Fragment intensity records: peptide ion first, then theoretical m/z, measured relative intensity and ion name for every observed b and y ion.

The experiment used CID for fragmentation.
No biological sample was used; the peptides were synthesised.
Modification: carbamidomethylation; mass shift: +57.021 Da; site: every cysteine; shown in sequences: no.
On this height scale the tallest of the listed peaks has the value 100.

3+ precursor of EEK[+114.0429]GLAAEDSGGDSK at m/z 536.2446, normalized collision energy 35
203.600 2 y4++
234.145 16 y2+
259.092 2 b2+
275.627 4 y6++
333.140 5 y7++
349.172 6 y3+
371.690 4 b6++
406.193 15 y4+
407.209 14 b7++
433.180 55 y9++
463.215 93 y5+
468.699 31 y10++
471.730 18 b8++
501.230 3 b3+
550.247 49 y6+
553.752 3 y12++
558.252 1 b4+
572.759 12 b10++
601.270 5 b11++
629.781 2 b12++
665.274 100 y7+
671.336 5 b5+
674.821 11 y13++
687.294 18 b13++
730.810 2 b14++
742.373 8 b6+
794.316 54 y8+
813.410 6 b7+
865.353 21 y9+
936.391 4 y10+
942.453 1 b8+

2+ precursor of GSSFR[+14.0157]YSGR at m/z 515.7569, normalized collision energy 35
175.119 15 y1+
232.140 7 y2+
319.172 22 y3+
326.680 4 y5++
379.161 3 b4+
400.214 15 y6++
428.701 6 b8++
443.730 16 y7++
482.236 100 y4+
487.246 5 y8++
549.278 13 b5+
712.341 11 b6+
799.421 21 y6+
856.395 42 b8+

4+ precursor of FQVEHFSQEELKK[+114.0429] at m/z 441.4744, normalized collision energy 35
251.671 5 y3++
261.156 3 y1+
276.134 28 b2+
321.156 4 b5++
325.842 1 y7+++
375.203 6 b3+
380.714 2 y5++
389.251 4 y2+
394.690 3 b6++
420.551 3 y9+++
463.565 6 y10+++
488.259 6 y7++
496.588 100 y11+++
501.581 4 b12+++
502.335 8 y3+
504.245 4 b4+
539.274 54 y12+++
561.793 10 y8++
566.757 7 b9++
630.323 2 y9++
631.377 11 y4+
641.304 3 b5+
687.820 26 b11++
751.867 2 b12++
760.420 2 y5+

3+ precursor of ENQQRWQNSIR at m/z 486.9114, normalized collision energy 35
175.119 3 y1+
244.093 2 b2+
245.143 2 y4++
288.203 3 y2+
309.172 2 y5++
372.151 2 b3+
375.235 10 y3+
402.212 11 y6++
421.699 5 b6++
480.262 100 y7++
489.278 4 y4+
544.291 31 y8++
608.321 31 y9++
617.337 19 y5+
642.808 1 b10++
656.311 1 b5+
665.342 3 y10++
803.416 13 y6+